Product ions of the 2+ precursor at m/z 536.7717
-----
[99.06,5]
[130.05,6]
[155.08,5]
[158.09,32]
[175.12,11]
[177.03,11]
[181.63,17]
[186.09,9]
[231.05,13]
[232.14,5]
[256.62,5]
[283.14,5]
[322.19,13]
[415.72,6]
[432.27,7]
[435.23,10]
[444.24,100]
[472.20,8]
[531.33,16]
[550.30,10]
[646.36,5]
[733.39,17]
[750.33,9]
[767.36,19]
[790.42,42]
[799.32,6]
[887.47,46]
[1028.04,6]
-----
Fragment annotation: 155.08 (internal PG), 158.09 (a2), 175.12 (y1), 186.09 (b2), 283.14 (b3), 432.27 (y4), 435.23 (y9-H2O 2+), 444.24 (y9 2+), 531.33 (y5), 646.36 (y6), 733.39 (y7), 790.42 (y8), 887.47 (y9)
Possible peptides:
1. NAPGSDVSAVR (confidence 0.99)
PTMs: none | Monoisotopic mass: 1071.5309 Da | Cleavages seen: 7 of 10 | Neutral mass: 1071.529 Da | Order not shown by the fragments: N1-A2, S8-V10

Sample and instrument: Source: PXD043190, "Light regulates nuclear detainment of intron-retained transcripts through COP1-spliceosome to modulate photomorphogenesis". Organism: Arabidopsis thaliana. Protein cleavage by trypsin. The instrument in this experiment was Orbitrap Fusion; ions were fragmented by HCD.